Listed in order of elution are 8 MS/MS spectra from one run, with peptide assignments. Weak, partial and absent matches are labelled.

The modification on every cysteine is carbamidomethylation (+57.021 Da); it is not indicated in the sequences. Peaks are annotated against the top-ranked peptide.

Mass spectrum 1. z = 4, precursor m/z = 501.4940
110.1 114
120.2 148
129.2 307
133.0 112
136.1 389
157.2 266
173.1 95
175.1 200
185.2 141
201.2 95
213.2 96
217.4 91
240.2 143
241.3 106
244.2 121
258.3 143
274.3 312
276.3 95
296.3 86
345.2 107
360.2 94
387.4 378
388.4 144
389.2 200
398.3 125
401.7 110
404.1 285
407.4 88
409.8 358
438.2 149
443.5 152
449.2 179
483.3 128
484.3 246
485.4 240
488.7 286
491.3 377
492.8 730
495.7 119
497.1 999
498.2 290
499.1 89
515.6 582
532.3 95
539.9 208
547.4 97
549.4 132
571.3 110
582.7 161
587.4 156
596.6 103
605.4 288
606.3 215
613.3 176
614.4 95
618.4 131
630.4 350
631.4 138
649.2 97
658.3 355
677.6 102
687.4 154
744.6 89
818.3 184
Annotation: 175.1 (y_1 +R) | 274.3 (y_2 +V) | 387.4 (y_3 +L) | 515.6 (y_4 +Q) | 630.4 (y_5 +D) | 677.6 (y_11^2+) | 258.3 (b_2 +KE) | 605.4 (b_10^2+) | 744.6 (b_12^2+ +YD) | 157.2 (y_1-H2O) | 497.1 (precursor-H2O^4+) | 110.1 (immonium H) | 120.2 (immonium F) | 136.1 (immonium Y)
Sequences that fit:
#1 KEPFFHGHDNYDQLVR at M+1	likely, 75%
#2 KEPFFHGHDN(deam)YDQLVR	unlikely, 10%
#3 other	unlikely, 15%
Protein match: Casein kinase II subunit alpha (Csnk2a1, Q60737) | Neutral mass: 2001.947 Da (M+1 peak)

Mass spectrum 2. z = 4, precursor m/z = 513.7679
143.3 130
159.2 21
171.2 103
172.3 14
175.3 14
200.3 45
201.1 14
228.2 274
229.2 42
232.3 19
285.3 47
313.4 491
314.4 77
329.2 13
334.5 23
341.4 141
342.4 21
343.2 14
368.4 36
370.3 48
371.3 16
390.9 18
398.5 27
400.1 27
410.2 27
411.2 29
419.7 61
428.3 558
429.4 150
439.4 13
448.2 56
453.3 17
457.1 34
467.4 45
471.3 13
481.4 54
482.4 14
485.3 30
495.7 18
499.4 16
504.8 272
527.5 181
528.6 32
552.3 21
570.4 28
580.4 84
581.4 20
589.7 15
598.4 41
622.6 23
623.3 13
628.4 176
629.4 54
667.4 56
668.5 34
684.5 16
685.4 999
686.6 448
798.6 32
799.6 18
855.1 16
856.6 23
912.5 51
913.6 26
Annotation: none
Sequences that fit: no confident match
Neutral mass: 2051.042 Da

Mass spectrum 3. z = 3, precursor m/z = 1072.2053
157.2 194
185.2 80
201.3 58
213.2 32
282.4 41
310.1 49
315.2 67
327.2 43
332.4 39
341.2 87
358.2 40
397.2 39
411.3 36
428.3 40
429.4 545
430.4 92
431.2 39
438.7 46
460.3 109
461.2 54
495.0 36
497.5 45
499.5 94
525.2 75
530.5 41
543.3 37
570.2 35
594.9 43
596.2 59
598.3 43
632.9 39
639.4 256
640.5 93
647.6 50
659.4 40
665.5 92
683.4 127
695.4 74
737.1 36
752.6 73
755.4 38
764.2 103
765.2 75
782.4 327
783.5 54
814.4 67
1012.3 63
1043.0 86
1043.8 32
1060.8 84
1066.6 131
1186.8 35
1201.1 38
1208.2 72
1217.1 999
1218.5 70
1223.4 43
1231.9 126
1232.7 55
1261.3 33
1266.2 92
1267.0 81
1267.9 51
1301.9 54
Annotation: 460.3 (y_4) | 814.4 (y_7 +PQE) | 1060.8 (y_19^2+) | 1266.2 (y_23^2+) | 1301.9 (y_24^2+ +A) | 1043.0 (y_29^3+) | 185.2 (b_2 +SP) | 397.2 (b_4 +PD) | 525.2 (b_5 +Q) | 683.4 (b_7 +SA) | 782.4 (b_8 +V) | 665.5 (b_7-H2O) | 157.2 (a_2 or y_1-H2O) | 783.5 (b_8 13C)
Sequences that fit:
#1 SPPDQSAVPNTPPSTPVKLEEDLPQEPTSR at M+1	possible, 55%
#2 SPPDQSAVPN(deam)TPPSTPVKLEEDLPQEPTSR	unlikely, 25%
#3 other	unlikely, 20%
Neutral mass: 3213.594 Da (M+1 peak)

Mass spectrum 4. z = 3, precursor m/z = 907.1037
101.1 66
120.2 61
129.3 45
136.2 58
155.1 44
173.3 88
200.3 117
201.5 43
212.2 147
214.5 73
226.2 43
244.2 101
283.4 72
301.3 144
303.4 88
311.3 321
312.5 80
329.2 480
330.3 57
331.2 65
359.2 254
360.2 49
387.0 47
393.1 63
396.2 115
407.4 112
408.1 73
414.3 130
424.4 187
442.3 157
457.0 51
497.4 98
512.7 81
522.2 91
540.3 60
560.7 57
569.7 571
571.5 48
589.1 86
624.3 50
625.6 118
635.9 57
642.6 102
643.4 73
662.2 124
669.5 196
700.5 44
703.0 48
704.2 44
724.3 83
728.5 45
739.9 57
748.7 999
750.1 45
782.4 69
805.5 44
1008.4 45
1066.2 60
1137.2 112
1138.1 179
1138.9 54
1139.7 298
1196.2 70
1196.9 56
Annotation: 303.4 (y_3 +AGR) | 497.4 (y_5 +GH) | 625.6 (y_6 +Q) | 724.3 (y_7 +V) | 457.0 (y_9^2+ +ST) | 569.7 (y_11^2+ +PQ(deam)) | 700.5 (y_13^2+ +NF) | 748.7 (y_14^2+ +P) | 805.5 (y_15^2+ +I) | 1066.2 (y_19^2+) | 1139.7 (y_20^2+ +F) | 1196.2 (y_21^2+ +I) | 329.2 (b_3 +EAQ) | 442.3 (b_4 +I) | 311.3 (b_3-H2O) | 424.4 (b_4-H2O) | 571.5 (b_5-H2O) | 173.3 (a_2) | 301.3 (a_3) | 414.3 (a_4) | 120.2 (immonium F) | 136.2 (immonium Y)
Sequences that fit:
#1 EAQIFDYNEIPNFPQ(deam)STVQGHAGR	possible, 50%
#2 EAQIFDYNEIPN(deam)FPQSTVQGHAGR	unlikely, 30%
#3 other	unlikely, 20%
Neutral mass: 2718.289 Da

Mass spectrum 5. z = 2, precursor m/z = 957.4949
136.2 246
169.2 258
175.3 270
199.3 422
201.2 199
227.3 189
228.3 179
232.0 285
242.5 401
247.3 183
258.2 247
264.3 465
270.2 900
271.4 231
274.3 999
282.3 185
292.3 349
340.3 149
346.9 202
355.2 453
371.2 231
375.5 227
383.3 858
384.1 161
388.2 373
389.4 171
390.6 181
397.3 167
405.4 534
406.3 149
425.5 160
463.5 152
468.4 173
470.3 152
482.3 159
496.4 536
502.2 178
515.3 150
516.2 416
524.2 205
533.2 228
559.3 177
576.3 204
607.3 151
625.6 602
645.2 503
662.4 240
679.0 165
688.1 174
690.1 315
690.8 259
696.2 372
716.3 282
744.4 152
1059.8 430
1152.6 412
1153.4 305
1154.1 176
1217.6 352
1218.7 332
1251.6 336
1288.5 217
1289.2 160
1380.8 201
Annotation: 175.3 (y_1 +R) | 232.0 (y_2 +G) | 463.5 (y_4 +CA) | 576.3 (y_5 +L) | 690.1 (y_6 +N) | 1059.8 (y_10) | 1217.6 (y_12 +SA) | 1288.5 (y_13 +A) | 645.2 (y_13^2+) | 199.3 (b_2 +TP) | 270.2 (b_3 +A) | 383.3 (b_4 +I) | 496.4 (b_5 +L) | 625.6 (b_6 +E) | 559.3 (y_5-NH3) | 607.3 (b_6-H2O) | 242.5 (a_3) | 468.4 (a_5) | 1218.7 (y_12 13C)
Sequences that fit:
#1 TPAILEASAGAIQNLCAGR at M+1	probable, 85%
#2 other	unlikely, 15%
Molecular formula: C80H137N25O27S | Monoisotopic mass: 1911.9836 Da | Share of listed intensity explained: 39% | Backbone bonds with an ion: 12 of 18 | Neutral mass: 1912.975 Da (M+1 peak) | Order not fixed by the main ion series: T1-P2, S8-A9, G10-Q13, C16-A17

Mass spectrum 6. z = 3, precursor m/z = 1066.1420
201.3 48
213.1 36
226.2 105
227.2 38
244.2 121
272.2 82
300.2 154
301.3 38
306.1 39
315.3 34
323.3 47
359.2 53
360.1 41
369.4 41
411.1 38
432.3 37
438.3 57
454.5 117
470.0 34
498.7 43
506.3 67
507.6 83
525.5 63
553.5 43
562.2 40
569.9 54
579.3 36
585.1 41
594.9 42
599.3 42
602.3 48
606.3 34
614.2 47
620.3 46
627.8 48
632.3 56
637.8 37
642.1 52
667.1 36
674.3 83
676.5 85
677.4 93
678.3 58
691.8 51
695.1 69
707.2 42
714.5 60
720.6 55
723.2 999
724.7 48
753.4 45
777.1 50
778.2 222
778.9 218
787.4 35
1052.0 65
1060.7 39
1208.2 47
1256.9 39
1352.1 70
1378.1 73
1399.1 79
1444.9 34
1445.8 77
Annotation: 272.2 (y_2 +PR) | 359.2 (y_3 +S) | 620.3 (y_5 +FN) | 707.2 (y_6 +S) | 674.3 (y_12^2+) | 723.2 (y_13^2+ +P) | 787.4 (y_14^2+ +E) | 432.3 (b_4) | 579.3 (b_5 +F) | 602.3 (y_5-H2O) | 213.1 (b_2-NH3) | 300.2 (b_3-NH3)
Sequences that fit:
#1 DNSDFDLLTVSETANEPPQDEGNSFNSPR at M+1	possible, 55%
#2 other	possible, 45%
Neutral mass: 3195.404 Da (M+1 peak)

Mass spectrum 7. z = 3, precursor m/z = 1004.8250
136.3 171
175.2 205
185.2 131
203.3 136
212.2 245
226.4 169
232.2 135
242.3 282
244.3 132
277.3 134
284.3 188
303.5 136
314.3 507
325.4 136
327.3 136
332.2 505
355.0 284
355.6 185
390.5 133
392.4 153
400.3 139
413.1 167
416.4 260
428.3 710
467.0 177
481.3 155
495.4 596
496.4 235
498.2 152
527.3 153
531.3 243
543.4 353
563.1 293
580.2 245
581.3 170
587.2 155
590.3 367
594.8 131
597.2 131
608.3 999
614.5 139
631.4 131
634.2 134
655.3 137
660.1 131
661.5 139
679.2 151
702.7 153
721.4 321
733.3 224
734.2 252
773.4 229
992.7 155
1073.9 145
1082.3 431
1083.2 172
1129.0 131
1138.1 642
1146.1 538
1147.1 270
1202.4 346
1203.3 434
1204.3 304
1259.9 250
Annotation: 175.2 (y_1 +R) | 416.4 (y_3 +LQ) | 531.3 (y_4 +D) | 773.4 (y_6 +LE) | 734.2 (y_12^2+) | 527.3 (y_13^3+ +L) | 1082.3 (y_18^2+) | 1146.1 (y_19^2+ +Q) | 1202.4 (y_20^2+ +L) | 332.2 (b_3 +DSE) | 495.4 (b_4 +Y) | 608.3 (b_5 +L) | 721.4 (b_6 +L) | 185.2 (b_2-H2O) | 590.3 (b_5-H2O) | 136.3 (immonium Y) | 496.4 (b_4 13C)
Sequences that fit:
#1 DSEYLLQENEPNLSLDQHLLEDLQR at M+1	likely, 65%
#2 DSEYLLQENEPNLSLDQ(deam)HLLEDLQR	unlikely, 5%
#3 DSEYLLQEN(deam)EPNLSLDQHLLEDLQR	unlikely, 5%
#4 DSEYLLQENEPN(deam)LSLDQHLLEDLQR	unlikely, 5%
#5 other	unlikely, 20%
Protein match: ATP-dependent DNA/RNA helicase DHX36 (Dhx36, Q8VHK9) | Neutral mass: 3011.453 Da (M+1 peak)

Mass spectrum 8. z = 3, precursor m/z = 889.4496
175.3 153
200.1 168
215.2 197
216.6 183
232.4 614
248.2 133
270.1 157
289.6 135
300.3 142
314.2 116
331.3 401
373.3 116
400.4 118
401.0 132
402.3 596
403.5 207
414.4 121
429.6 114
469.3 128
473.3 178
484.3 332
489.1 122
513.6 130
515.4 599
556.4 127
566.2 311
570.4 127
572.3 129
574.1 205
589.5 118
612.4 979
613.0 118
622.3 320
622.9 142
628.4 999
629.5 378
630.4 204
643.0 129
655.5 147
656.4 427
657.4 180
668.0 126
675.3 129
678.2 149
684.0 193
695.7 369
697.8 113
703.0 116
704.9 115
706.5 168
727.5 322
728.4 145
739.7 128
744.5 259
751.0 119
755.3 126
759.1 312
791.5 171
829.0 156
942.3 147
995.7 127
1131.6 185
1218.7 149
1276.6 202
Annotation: 175.3 (y_1 +R) | 232.4 (y_2 +G) | 331.3 (y_3 +V) | 402.3 (y_4 +A) | 515.4 (y_5 +L) | 628.4 (y_6 +L) | 727.5 (y_7 +V) | 1218.7 (y_11) | 703.0 (y_13^2+ +EG) | 400.4 (b_4) | 695.7 (b_13^2+) | 215.2 (y_2-NH3) | 314.2 (y_3-NH3) | 469.3 (b_5-H2O) | 570.4 (b_6-H2O) | 1131.6 (b_11-NH3) | 622.3 (b_12-H2O^2+) | 403.5 (y_4 13C) | 629.5 (y_6 13C) | 728.4 (y_7 13C)
Sequences that fit:
#1 VTAQSTNSEETIEGEFNTVLLAVGR at M+1	probable, 85%
#2 other	unlikely, 15%
Molecular formula: C113H185N31O43 | Monoisotopic mass: 2664.3243 Da | Share of listed intensity explained: 43% | Backbone bonds with an ion: 11 of 24 | Protein match: Thioredoxin reductase 1, cytoplasmic (Txnrd1, Q9JMH6) | Neutral mass: 2665.327 Da (M+1 peak) | Order not fixed by the main ion series: V1-Q4, S5-I12, E15-T18

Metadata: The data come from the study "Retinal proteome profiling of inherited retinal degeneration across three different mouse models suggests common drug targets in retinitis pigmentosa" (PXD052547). The sample is from Mus musculus. Experimental condition: material: retina; genotype: RhoP23H/WT heterozygous; health: retinitis pigmentosa model (autosomal dominant). Digestion was done with trypsin. Tandem mass spectra were obtained on Orbitrap Fusion Lumos by means of HCD fragmentation. Fragment tolerance: 0.5 m/z.